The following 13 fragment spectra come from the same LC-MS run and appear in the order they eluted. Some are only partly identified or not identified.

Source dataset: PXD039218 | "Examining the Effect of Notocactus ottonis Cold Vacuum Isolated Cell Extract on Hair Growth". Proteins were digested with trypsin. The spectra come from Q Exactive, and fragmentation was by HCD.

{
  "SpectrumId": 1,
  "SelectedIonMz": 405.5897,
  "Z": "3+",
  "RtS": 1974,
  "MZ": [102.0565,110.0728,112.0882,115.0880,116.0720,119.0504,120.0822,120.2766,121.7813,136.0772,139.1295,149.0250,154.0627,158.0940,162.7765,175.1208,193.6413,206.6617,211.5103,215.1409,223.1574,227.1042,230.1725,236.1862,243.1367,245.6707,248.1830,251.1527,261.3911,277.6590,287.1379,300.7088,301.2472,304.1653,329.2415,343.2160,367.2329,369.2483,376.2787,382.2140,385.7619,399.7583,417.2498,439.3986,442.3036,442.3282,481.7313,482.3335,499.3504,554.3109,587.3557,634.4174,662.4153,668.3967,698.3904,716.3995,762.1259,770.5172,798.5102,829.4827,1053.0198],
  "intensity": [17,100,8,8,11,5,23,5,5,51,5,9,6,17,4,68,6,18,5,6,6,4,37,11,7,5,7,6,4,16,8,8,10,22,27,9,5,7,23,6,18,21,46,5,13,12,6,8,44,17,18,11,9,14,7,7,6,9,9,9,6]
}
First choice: [TMT6plex]-RIEGLIER, 99%
Elemental formula: C50[13C]4H96N15[15N]O15
Stretches of unproven order: none
Fragment annotation: y1 at 175.12, y3 at 417.25, tag ion at 230.17, y2 at 304.17, b5^2 at 399.76, y5 at 587.36, E immonium at 102.06, y1-NH3 at 158.09, b4-NH3 at 668.40, a5 at 770.52, b4^2 at 343.22, y7 at 829.48, b5 at 798.51, b2-NH3 at 482.33, y2-NH3 at 287.14, R-NH3 immonium at 112.09, y6 at 716.40, y6-H2O at 698.39, b1^2 at 193.64

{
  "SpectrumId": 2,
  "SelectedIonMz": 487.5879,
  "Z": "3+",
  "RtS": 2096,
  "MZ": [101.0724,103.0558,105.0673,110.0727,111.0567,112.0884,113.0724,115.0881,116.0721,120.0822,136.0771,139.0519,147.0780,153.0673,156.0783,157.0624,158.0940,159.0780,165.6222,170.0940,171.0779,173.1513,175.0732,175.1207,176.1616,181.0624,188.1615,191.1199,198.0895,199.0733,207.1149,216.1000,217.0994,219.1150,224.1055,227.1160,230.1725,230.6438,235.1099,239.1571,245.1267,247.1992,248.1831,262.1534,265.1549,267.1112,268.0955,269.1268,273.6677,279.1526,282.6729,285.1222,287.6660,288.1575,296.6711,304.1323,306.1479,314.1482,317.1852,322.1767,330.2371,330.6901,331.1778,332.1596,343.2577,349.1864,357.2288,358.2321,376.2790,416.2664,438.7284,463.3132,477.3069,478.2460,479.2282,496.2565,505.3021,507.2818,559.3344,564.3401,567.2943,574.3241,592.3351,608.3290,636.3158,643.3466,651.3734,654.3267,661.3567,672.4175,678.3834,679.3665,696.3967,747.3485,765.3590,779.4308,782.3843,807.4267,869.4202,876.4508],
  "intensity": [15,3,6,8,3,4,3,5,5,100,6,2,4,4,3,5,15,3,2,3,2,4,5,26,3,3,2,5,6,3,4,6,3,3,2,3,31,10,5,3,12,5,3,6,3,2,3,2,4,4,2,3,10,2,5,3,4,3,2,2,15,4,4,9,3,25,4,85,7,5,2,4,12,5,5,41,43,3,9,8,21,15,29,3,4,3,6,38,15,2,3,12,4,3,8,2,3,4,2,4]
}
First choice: [TMT6plex]-QFSSQSAFSSR, 99%
Elemental formula: C60[13C]4H98N17[15N]O21
Stretches of unproven order: none
Fragment annotation: F immonium at 120.08, b1 at 358.23, b2 at 505.30, y4 at 496.26, y6 at 654.33, tag ion at 230.17, b3 at 592.34, y1 at 175.12, y3 at 349.19, y5 at 567.29, a1 at 330.24, b3-H2O at 574.32, Q immonium at 101.07, b4-H2O at 661.36, y1-NH3 at 158.09, y2-NH3 at 245.13, b4 at 679.37, a2 at 477.31, y3-NH3 at 332.16, a3 at 564.34, y7-NH3 at 765.36, y2 at 262.15, internal SQ at 216.10, internal SQ-H2O at 198.09, a4 at 651.37, y4-NH3 at 479.23, internal AF-CO at 191.12, internal FS at 235.11, internal SS-H2O at 157.06, y4-H2O at 478.25, internal SS at 175.07, R-NH3 immonium at 112.09, b5 at 807.43, y6-H2O at 636.32, b6-H2O at 876.45, internal SS-CO at 147.08, y3-H2O at 331.18, internal SAF at 306.15, internal FS-CO at 207.11, internal FS-H2O at 217.10, internal SA at 159.08, internal AF at 219.12, y7 at 782.38, a5 at 779.43, y8 at 869.42

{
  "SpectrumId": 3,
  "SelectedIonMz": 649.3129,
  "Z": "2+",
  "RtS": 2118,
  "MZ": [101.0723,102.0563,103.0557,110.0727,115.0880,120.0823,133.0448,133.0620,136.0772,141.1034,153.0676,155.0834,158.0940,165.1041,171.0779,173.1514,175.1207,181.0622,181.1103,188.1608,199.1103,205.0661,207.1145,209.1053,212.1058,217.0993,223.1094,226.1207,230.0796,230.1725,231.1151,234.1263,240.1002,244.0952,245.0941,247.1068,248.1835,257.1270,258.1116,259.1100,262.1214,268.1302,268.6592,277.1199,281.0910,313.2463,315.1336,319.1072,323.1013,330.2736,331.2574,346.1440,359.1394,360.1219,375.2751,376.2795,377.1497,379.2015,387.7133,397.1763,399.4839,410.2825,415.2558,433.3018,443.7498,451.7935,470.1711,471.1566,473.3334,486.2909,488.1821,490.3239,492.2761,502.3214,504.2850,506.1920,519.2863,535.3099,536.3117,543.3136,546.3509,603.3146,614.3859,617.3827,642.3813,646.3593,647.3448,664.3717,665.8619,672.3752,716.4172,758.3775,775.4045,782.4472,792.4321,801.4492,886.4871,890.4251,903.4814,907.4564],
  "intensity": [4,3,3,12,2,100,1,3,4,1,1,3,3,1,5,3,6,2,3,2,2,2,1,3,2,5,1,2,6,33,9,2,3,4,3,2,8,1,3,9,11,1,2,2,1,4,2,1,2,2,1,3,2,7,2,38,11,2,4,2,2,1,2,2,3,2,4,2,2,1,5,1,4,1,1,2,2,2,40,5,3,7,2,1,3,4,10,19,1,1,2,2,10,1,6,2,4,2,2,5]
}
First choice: [Acetyl]-SFNDQQC[Carbamidomethyl]K[TMT6plex], 99%
Elemental formula: C51[13C]4H85N14[15N]O19S
Stretches of unproven order: S1-F2
Fragment annotation: F immonium at 120.08, y2 at 536.31, y1 at 376.28, tag ion at 230.17, y3 at 664.37, internal FND at 377.15, internal FN at 262.12, y3-NH3 at 647.34, y4-NH3 at 775.40, b2-H2O at 259.11, y4 at 792.43, internal ND at 230.08, y5 at 907.46, b4-H2O at 488.18, Q immonium at 101.07, y3-H2O at 646.36, internal DQ at 244.10, a1 at 102.06, y2-NH3 at 519.29, b4 at 506.19, y5-NH3 at 890.43, internal FN-CO at 234.13, b2 at 277.12, C(cam) immonium at 133.04, internal QQ at 257.13

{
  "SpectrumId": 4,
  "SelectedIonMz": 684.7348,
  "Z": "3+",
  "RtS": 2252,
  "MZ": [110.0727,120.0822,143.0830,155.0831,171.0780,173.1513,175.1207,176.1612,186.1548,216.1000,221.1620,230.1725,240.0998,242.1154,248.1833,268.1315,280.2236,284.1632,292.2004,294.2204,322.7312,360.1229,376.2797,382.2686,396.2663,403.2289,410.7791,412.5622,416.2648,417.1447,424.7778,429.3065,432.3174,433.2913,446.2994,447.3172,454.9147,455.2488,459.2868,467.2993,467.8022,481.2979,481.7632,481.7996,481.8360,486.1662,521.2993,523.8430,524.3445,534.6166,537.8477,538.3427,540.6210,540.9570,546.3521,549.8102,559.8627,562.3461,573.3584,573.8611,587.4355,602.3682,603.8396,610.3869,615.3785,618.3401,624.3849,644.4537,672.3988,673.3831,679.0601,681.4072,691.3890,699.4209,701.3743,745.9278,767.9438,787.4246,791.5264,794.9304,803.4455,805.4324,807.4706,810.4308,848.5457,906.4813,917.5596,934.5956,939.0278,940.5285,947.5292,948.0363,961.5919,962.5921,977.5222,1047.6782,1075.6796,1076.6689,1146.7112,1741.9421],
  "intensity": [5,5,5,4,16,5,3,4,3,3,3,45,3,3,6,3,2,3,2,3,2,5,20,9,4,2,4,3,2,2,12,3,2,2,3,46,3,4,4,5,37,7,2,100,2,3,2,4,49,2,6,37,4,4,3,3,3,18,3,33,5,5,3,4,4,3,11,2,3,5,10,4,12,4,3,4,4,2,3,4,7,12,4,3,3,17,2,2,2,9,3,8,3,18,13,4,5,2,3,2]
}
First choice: [TMT6plex]-K[TMT6plex]GFGNIATNEDAK[TMT6plex], 99%
Elemental formula: C82[13C]12H153N20[15N]3O27
Stretches of unproven order: none
Fragment annotation: b5^2 at 481.80, y2 at 447.32, tag ion at 230.17, b6^2 at 538.34, b7^2 at 573.86, y1 at 376.28, y3 at 562.35, b5 at 962.59, y6 at 906.48, y7 at 977.52, y5 at 805.43, b4^2 at 424.78, y4 at 691.39, b8^2 at 624.38, precursor-NH3^3 at 679.06, b11^2 at 803.45, F immonium at 120.08, b6 at 1075.68, y4-H2O at 673.38, b1 at 587.44, b8-H2O^2 at 615.38, b9^2 at 681.41, b10^2 at 745.93, b11-NH3^2 at 794.93, b3^2 at 396.27, a6 at 1047.68, b4 at 848.55, b9-H2O^2 at 672.40, b3 at 791.53, b1^2 at 294.22, b7 at 1146.71, internal TN at 216.10, y2-H2O at 429.31, a5 at 934.60, y5-H2O at 787.42, b4-NH3^2 at 416.26, b2^2 at 322.73, b2 at 644.45

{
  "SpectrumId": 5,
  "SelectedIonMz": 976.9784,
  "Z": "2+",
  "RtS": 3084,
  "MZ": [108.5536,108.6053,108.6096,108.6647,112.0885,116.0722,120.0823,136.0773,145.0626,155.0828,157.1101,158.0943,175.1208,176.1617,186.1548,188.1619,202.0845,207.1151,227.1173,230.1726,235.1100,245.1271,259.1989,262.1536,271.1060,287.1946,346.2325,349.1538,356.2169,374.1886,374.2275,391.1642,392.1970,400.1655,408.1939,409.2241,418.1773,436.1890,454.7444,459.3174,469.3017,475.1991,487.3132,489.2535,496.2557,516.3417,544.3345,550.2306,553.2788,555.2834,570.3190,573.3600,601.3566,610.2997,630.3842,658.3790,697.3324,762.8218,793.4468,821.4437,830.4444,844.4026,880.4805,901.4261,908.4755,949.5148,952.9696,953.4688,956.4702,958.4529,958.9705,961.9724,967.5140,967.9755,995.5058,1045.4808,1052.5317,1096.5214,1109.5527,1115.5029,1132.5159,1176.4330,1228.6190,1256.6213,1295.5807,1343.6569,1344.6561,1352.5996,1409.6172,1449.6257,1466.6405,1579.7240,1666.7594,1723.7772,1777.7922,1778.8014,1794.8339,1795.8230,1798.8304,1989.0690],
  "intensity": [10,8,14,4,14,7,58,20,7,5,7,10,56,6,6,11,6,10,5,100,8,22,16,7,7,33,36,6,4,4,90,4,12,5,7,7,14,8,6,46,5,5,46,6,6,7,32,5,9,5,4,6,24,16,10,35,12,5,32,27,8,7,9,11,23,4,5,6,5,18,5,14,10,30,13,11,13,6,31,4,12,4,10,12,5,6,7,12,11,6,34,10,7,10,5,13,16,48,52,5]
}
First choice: [TMT6plex]-GSLGGGYSSGGFSGGSFSR, 99%
Elemental formula: C81[13C]4H126N23[15N]O29
Stretches of unproven order: none
Fragment annotation: tag ion at 230.17, b2 at 374.23, F immonium at 120.08, y1 at 175.12, a3 at 459.32, b3 at 487.31, a2 at 346.23, b6 at 658.38, y16 at 1466.64, b1 at 287.19, b4 at 544.33, a7 at 793.45, b11 at 1109.55, precursor-H2O^2 at 967.98, b7 at 821.44, b5 at 601.36, b8 at 908.48, y2-NH3 at 245.13, Y immonium at 136.08, y10 at 958.45, a1 at 259.20, y6 at 610.30, R-NH3 immonium at 112.09, b10 at 1052.53, b9 at 995.51, b12 at 1256.62, y3-NH3 at 392.20, y7 at 697.33, y14 at 1352.60, y12 at 1132.52, y15 at 1409.62, y11 at 1045.48, y9 at 901.43, y1-NH3 at 158.09, y17 at 1579.72, internal FS-CO at 207.12, a6 at 630.38, a9 at 967.51, a8 at 880.48, y5 at 553.28, internal FS at 235.11, b13 isotope at 1344.66, y1-H2O at 157.11, y8 at 844.40, y2 at 262.15, y18 at 1666.76, y3 at 409.22, a4 at 516.34, internal SG at 145.06, internal SGG at 202.08, internal SGGF at 349.15, y16-NH3 at 1449.63, b13 at 1343.66, a5 at 573.36, y4 at 496.26, b3-H2O at 469.30, y13 at 1295.58, b2-H2O at 356.22

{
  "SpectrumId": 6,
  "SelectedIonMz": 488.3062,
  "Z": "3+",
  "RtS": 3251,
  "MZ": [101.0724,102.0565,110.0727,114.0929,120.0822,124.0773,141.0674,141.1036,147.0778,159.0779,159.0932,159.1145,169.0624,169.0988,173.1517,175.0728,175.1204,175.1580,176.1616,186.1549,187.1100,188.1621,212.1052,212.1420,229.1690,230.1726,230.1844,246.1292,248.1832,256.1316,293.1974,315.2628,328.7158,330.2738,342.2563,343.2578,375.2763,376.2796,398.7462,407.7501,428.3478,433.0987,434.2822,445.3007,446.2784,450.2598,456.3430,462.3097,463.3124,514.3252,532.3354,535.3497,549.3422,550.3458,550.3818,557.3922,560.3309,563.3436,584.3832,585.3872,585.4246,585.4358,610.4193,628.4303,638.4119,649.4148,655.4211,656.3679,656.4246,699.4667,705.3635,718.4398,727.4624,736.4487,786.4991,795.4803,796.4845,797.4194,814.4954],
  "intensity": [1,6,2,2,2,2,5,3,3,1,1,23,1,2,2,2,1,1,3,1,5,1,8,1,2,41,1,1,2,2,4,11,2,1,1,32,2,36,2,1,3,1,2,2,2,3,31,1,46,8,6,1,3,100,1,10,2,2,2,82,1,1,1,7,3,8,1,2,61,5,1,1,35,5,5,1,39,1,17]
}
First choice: [TMT6plex]-LLEAASVSSK[TMT6plex], 99%
Elemental formula: C59[13C]8H117N13[15N]2O20
Stretches of unproven order: none
Fragment annotation: y3 at 550.35, b3 at 585.39, b4 at 656.42, y2 at 463.31, tag ion at 230.17, b6-H2O at 796.48, y1 at 376.28, b5 at 727.46, b1 at 343.26, b2 at 456.34, internal SV-CO at 159.11, b6 at 814.50, a1 at 315.26, a3 at 557.39, y4 at 649.41, a4 at 628.43, E immonium at 102.06, y3-H2O at 532.34, a6 at 786.50, y5 at 736.45, internal AS-H2O at 141.07, internal SV at 187.11, a5 at 699.47, b4-H2O at 638.41, a2 at 428.35, internal SS-CO at 147.08, y2-H2O at 445.30, internal SS at 175.07, internal SV-H2O at 169.10, y5-H2O at 718.44, internal AS at 159.08

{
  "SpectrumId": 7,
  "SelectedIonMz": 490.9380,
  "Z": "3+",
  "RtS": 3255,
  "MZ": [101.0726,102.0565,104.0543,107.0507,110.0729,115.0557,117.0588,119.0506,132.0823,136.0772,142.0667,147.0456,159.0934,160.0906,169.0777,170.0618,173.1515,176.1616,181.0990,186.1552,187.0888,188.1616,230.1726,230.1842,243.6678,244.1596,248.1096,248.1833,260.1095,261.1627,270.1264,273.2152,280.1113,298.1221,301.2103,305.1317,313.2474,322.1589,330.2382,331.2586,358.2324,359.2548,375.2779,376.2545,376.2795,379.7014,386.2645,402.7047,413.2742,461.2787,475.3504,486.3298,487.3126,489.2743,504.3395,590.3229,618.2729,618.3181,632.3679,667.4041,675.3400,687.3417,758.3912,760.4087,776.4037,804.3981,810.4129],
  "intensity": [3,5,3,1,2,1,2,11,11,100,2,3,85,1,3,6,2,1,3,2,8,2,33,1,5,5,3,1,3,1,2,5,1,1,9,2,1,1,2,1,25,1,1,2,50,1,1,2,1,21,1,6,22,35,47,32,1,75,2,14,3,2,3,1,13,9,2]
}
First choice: [TMT6plex]-AGMEWYQK[TMT6plex], 99%
Elemental formula: C62[13C]8H105N13[15N]2O17S
Stretches of unproven order: none
Fragment annotation: Y immonium at 136.08, W immonium at 159.09, b4 at 618.32, y1 at 376.28, y2 at 504.34, b3 at 489.27, tag ion at 230.17, a4 at 590.32, b2 at 358.23, y2-NH3 at 487.31, a3 at 461.28, y3 at 667.40, a5 at 776.40, b1 at 301.21, b5 at 804.40, y2-H2O at 486.33, a1 at 273.22, y2-NH3^2 at 244.16, E immonium at 102.06, Q immonium at 101.07, M immonium at 104.05, a2 at 330.24, y1-NH3 at 359.25

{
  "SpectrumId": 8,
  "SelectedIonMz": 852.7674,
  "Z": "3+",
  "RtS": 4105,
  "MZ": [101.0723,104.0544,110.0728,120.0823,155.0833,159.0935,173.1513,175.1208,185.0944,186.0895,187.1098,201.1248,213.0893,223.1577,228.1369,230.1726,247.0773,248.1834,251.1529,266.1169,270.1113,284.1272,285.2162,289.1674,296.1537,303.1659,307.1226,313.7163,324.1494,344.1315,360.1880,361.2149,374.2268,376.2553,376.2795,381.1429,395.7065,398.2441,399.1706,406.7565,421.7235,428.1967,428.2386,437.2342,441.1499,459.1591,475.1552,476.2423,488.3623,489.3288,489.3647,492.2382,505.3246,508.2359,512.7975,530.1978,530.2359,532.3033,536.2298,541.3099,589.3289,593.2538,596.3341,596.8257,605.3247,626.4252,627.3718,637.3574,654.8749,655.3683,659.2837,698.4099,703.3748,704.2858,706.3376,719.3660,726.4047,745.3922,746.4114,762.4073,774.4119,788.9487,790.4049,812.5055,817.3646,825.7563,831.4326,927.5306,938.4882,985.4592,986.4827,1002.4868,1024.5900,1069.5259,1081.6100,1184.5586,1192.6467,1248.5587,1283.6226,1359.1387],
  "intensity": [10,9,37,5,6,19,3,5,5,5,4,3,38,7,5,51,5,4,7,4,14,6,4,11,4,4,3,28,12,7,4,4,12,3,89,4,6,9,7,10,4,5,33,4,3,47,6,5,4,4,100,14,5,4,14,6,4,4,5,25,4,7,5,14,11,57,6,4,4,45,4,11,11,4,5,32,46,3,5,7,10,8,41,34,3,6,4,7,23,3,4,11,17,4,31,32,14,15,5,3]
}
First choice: [TMT6plex]-M[Oxidation]DINAPDMDVQGPDWHLK[TMT6plex], 99%
Elemental formula: C106[13C]8H176N26[15N]2O34S2
Stretches of unproven order: M1-D2, P6-D7, M8-D9, V10-Q11
Fragment annotation: y2 at 489.36, y1 at 376.28, y3 at 626.43, tag ion at 230.17, internal PDMD at 459.16, b5-CH4SO at 726.40, b4-CH4SO at 655.37, b5 at 790.40, internal PD at 213.09, H immonium at 110.07, y4 at 812.51, b2-CH4SO at 428.24, b4 at 719.37, b9-CH4SO at 1184.56, y7 at 1081.61, y3^2 at 313.72, y7^2 at 541.31, b7-CH4SO at 938.49, W immonium at 159.09, y6 at 1024.59, b9 at 1248.56, y8-NH3 at 1192.65, b2 at 492.24, y6^2 at 512.80, y8-NH3^2 at 596.83, internal GPD at 270.11, internal WH at 324.15, b3 at 605.32, b7 at 1002.49, Q immonium at 101.07, y4^2 at 406.76, M immonium at 104.05, y4-NH3^2 at 398.24, a5 at 762.41, internal PDW at 399.17, y5 at 927.53, internal HL at 251.15, internal HL-CO at 223.16, internal PDM at 344.13, internal GP at 155.08, internal APD at 284.13, b10-CH4SO at 1283.62, internal IN at 228.14, internal PDWH at 536.23, internal PD-CO at 185.09, internal DM at 247.08, y8-H2O^2 at 596.33, internal NA at 186.09, y7-H2O^2 at 532.30, precursor-CH4SO^3 at 831.43, b8-CH4SO at 1069.53, internal WH-CO at 296.15, y9^2 at 654.87, internal WHL at 437.23, b7-NH3 at 985.46

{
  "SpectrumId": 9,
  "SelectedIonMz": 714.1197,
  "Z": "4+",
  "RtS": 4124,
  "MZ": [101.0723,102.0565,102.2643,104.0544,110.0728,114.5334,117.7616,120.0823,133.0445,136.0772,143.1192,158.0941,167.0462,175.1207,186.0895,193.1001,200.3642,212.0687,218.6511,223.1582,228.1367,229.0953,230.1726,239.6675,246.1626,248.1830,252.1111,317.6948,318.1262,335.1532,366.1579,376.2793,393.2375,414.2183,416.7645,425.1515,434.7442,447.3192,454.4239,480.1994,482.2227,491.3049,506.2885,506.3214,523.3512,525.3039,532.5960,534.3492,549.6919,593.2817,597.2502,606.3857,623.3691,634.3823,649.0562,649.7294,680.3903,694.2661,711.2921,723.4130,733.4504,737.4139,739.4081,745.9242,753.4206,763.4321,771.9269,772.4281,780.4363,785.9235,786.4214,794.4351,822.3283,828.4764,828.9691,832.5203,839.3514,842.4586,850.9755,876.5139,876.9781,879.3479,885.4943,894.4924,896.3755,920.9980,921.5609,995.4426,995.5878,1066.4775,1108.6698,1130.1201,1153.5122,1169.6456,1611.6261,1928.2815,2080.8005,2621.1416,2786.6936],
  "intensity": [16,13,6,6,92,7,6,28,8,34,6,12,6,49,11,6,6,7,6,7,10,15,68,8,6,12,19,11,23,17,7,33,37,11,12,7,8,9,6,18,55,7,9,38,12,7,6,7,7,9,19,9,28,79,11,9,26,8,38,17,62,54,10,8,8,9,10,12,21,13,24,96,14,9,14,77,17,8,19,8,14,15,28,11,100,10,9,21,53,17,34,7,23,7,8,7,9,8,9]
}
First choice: [TMT6plex]-YIQVVYLHNNNISAVGQNDFC[Carbamidomethyl]R, 99%
Elemental formula: C123[13C]4H194N35[15N]O37S
Stretches of unproven order: none
Fragment annotation: y7 at 896.38, b11^2 at 794.44, H immonium at 110.07, b3 at 634.38, b5 at 832.52, tag ion at 230.17, b4 at 733.45, y3 at 482.22, b10^2 at 737.41, b6 at 995.59, y1 at 175.12, y5 at 711.29, b2 at 506.32, b1 at 393.24, Y immonium at 136.08, b7 at 1108.67, F immonium at 120.08, b8^2 at 623.37, b13-H2O^2 at 885.49, b9^2 at 680.39, b11-NH3^2 isotope at 786.42, y2-NH3 at 318.13, y10 at 1153.51, y8 at 995.44, y4 at 597.25, internal HN at 252.11, b12^2 at 850.98, internal HNNN at 480.20, y6 at 839.35, y2 at 335.15, y9 at 1066.48, Q immonium at 101.07, y7-NH3 at 879.35, internal NN at 229.10, y6-NH3 at 822.33, b11-NH3^2 at 785.92, y1-NH3 at 158.09, internal YLH at 414.22, internal GQ at 186.09, b13^2 at 894.49, b14-H2O^2 at 921.00, internal QV at 228.14, a3 at 606.39, b12-NH3^2 at 842.46, C(cam) immonium at 133.04, y5-NH3 at 694.27, internal HNN at 366.16

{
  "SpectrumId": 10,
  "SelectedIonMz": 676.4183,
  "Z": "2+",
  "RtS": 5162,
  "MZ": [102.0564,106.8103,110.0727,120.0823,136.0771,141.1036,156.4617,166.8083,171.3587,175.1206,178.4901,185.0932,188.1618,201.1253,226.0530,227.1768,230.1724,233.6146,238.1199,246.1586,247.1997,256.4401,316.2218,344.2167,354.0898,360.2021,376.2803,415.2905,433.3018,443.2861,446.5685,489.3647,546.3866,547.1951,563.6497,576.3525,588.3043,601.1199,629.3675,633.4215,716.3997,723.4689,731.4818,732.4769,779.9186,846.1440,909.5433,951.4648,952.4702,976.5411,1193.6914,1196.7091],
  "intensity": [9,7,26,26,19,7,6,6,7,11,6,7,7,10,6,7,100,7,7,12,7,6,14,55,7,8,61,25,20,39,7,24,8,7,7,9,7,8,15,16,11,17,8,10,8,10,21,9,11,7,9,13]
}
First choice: [TMT6plex]-NVWSFLK[TMT6plex], 99%
Elemental formula: C60[13C]8H104N12[15N]2O14
Stretches of unproven order: none
Fragment annotation: tag ion at 230.17, y1 at 376.28, b1 at 344.22, b2 at 443.29, F immonium at 120.08, a2 at 415.29, y2 at 489.36, y5 at 909.54, y4 at 723.47, b3 at 629.37, a1 at 316.22, b4 at 716.40

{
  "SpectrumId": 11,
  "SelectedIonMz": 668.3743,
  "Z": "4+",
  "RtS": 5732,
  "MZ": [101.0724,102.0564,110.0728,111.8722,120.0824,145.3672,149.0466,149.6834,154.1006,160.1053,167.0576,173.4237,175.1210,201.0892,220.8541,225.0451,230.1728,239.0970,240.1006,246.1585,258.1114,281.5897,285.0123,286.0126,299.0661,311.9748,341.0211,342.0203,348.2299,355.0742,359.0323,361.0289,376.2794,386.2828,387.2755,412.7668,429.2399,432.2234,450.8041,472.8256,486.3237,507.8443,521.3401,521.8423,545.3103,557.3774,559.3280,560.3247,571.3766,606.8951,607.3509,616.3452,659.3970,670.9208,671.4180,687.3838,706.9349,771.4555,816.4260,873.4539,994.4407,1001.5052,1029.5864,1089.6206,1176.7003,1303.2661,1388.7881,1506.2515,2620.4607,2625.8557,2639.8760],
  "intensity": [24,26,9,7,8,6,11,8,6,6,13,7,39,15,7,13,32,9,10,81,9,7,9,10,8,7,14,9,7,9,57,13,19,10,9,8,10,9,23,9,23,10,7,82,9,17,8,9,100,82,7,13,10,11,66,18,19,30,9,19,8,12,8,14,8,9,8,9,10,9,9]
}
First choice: [TMT6plex]-AK[TMT6plex]LEAAVAEAEQQGEAALADAR, 99%
Elemental formula: C108[13C]8H194N30[15N]2O39
Stretches of unproven order: A1-L3, A19-D20
Fragment annotation: b7^2 at 571.38, b8^2 at 606.90, b6^2 at 521.84, y2 at 246.16, b9^2 at 671.42, y1 at 175.12, tag ion at 230.17, b11^2 at 771.46, E immonium at 102.06, Q immonium at 101.07, b4^2 at 450.80, b5^2 at 486.32, y9 at 873.45, b10^2 at 706.93, y7 at 687.38, internal EA at 201.09, y6 at 616.35, y10 at 1001.51, internal EQ-H2O at 240.10, b3^2 at 386.28, internal EQ at 258.11, y4 at 432.22, y8 at 816.43, y5 at 545.31

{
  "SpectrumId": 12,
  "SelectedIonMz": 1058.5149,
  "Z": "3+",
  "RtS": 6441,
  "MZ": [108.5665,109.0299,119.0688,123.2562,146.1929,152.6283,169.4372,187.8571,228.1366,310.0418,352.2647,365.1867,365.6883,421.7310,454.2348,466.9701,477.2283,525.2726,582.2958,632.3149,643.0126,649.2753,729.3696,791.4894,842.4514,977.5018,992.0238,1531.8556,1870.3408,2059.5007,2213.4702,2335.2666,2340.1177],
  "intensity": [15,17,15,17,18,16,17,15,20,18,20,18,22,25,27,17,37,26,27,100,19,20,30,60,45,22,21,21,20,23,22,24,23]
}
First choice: [TMT6plex]-ASEDPLLNLVSPLDC[Carbamidomethyl]EVDAQEGDNMGR, 60%
Fragment annotation: b4 at 632.31, b6 at 842.45, y4 at 477.23, b5 at 729.37, y6 at 649.28

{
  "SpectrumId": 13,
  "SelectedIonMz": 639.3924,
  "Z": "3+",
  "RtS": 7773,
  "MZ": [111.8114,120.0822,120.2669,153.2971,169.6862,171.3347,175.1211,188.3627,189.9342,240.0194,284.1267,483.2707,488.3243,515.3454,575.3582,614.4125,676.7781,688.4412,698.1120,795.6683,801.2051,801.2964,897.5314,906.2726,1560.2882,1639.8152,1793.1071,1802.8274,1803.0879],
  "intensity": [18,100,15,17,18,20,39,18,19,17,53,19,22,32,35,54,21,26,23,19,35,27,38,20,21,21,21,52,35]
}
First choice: [TMT6plex]-LATVPADFALLSSLLR, 90%
Elemental formula: C86[13C]4H151N20[15N]O24
Stretches of unproven order: L1-T3, P5-D7, F8-L10, S13-L15
Fragment annotation: F immonium at 120.08, b4 at 614.41, internal PAD at 284.13, y1 at 175.12, b7 at 897.53, y5 at 575.36, b3 at 515.35, y6 at 688.44, y4 at 488.32